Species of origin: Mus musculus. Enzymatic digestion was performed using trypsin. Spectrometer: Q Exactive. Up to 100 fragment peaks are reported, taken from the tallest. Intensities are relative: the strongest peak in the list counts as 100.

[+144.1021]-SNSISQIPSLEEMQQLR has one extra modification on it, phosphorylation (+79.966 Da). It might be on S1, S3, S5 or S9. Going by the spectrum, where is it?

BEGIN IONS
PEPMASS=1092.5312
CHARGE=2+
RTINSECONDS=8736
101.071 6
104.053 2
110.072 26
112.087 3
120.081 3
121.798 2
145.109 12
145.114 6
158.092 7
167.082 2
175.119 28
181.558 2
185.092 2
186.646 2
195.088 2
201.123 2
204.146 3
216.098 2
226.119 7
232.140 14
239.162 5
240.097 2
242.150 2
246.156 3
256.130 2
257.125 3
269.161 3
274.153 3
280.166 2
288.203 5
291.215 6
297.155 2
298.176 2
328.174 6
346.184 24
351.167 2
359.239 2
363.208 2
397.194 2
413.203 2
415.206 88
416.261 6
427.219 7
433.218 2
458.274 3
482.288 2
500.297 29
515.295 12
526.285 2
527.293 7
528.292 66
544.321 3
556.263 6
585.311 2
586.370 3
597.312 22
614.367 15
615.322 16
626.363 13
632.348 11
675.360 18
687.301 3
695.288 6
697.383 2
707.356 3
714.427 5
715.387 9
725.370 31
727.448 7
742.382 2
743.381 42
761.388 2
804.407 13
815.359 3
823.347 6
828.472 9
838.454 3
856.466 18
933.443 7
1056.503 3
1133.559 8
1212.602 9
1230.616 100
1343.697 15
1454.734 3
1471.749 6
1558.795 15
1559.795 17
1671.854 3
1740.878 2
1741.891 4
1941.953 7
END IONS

Judged by b1 at 232.140 and b2 at 346.184, the fit is to S3 and not to S1. There is a fit between y13 at 1558.795 and y14 at 1671.854 and S3, and none between y13 at 1558.795 and y14 at 1671.854 and S5. Checked against y10 at 1230.616, y11 at 1343.697 and y13 at 1558.795: S3 fits, no fit for S9. The modified residue is S3: [+144.1021]-SNS[+79.9663]ISQIPSLEEMQQLR.

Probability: 0.99
Peak assignments: 175.119: y1 | 288.203: y2 | 416.261: y3 | 544.321: y4 | 675.360: y5 | 804.407: y6 | 933.443: y7 | 1133.559: y9 | 1230.616: y10 | 1343.697: y11 | 1471.749: y12 | 1558.795: y13 | 1671.854: y14 | 232.140: b1 | 346.184: b2 | 158.092: y1-NH3 | 527.293: y4-NH3 | 1212.602: y10-H2O | 1454.734: y12-NH3 | 1740.878: y15-H3PO4 | 328.174: b2-H2O | 415.206: b3-H3PO4 | 528.292: b4-H3PO4 | 615.322: b5-H3PO4 | 695.288: b5-H2O | 743.381: b6-H3PO4 | 823.347: b6-H2O | 856.466: b7-H3PO4 | 204.146: a1 | 167.082: internal-PS-H2O | 185.092: internal-PS | 201.123: internal-IS | 216.098: internal-SQ | 242.150: internal-QI | 257.125: internal-QQ | 280.166: internal-IPS-H2O | 298.176: internal-IPS | 427.219: internal-PSLE | 556.263: internal-PSLEE | 687.301: internal-PSLEEM | 101.071: Imm-Q | 104.053: Imm-M | 112.087: Imm-R-NH3 | 145.109: tag ion | 1559.795: y13 isotope | 1741.891: y15-H3PO4 isotope